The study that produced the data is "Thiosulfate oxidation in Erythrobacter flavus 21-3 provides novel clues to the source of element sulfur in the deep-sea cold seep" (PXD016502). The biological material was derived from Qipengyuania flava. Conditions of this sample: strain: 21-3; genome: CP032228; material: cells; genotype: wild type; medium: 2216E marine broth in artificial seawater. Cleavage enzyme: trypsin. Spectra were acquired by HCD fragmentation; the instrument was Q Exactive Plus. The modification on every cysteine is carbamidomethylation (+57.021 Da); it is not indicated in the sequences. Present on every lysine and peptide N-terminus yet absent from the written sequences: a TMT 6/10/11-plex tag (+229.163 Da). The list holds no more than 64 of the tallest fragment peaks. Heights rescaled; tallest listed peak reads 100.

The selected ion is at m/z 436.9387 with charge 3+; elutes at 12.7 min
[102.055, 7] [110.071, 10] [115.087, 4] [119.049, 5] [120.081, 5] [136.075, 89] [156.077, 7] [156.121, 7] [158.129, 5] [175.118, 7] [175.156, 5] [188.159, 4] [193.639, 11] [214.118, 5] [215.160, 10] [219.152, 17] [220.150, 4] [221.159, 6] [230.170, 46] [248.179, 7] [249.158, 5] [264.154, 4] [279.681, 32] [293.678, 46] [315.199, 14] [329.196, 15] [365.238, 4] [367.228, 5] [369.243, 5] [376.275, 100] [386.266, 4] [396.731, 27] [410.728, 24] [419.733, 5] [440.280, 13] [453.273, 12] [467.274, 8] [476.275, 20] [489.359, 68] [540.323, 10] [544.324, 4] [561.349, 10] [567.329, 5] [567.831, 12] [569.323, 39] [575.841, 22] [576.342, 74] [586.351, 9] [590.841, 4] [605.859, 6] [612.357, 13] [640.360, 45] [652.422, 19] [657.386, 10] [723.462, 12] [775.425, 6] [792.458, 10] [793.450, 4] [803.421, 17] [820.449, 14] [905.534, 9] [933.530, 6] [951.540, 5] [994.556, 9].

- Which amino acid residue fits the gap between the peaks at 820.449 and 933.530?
  Observed 113.081, residue mass 113.084, matched to leucine or isoleucine (L/I).

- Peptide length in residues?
  Residue count: 7.

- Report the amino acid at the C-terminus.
  Lysine, written K.

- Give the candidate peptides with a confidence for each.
    RAEAYLK (confidence 99%)

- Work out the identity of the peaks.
  376.275: y1 +K; 489.359: y2 +L; 652.422: y3 +Y; 723.462: y4 +A; 193.639: b1(2+) +R; 586.351: b3 +AE; 293.678: b3(2+); 657.386: b4 +A; 329.196: b4(2+); 820.449: b5 +Y; 410.728: b5(2+); 933.530: b6 +L; 467.274: b6(2+); 905.534: y6-H2O; 440.280: b2-NH3; 220.150: b2-H2O(2+); 569.323: b3-NH3; 640.360: b4-NH3; 803.421: b5-NH3; 792.458: a5; 102.055: E immonium; 136.075: Y immonium; 230.170: cleaved tag